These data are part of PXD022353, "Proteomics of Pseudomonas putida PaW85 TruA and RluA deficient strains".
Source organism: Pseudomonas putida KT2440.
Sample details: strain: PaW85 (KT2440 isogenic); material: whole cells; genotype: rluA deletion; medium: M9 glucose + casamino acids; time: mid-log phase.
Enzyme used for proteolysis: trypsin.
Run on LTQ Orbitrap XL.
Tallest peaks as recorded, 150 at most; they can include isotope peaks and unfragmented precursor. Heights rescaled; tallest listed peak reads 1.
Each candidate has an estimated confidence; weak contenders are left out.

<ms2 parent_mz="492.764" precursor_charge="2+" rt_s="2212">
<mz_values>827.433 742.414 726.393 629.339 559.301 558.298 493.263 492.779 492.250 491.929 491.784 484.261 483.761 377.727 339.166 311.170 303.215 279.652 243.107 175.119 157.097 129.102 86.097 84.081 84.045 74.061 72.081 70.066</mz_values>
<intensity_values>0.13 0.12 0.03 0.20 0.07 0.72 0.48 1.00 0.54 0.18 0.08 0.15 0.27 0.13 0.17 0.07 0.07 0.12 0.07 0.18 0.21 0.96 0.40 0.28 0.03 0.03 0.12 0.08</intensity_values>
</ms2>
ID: QNLAPSQAR
ID confidence: 98%
Modified residues: none
Formula: C40H69N15O14
Calculated mass: 983.5148 Da
Explained intensity: 38%
Bond coverage: 4 of 8
Protein: Alcohol dehydrogenase, zinc-containing (PP_2827, Q88J22)
Location: 49-57
Order taken from the database: Q1-N2, P5-A8
Peak labels: [(70.066, "Imm-P"), (84.045, "Imm-Q-NH3"), (86.097, "Imm-L/I"), (175.119, "y1"), (243.107, "b2"), (279.652, "y5 2+"), (339.166, "b3-NH3"), (483.761, "precursor-H2O 2+"), (484.261, "precursor-H2O 2+ isotope"), (558.298, "y5"), (559.301, "y5 isotope"), (629.339, "y6"), (742.414, "y7")]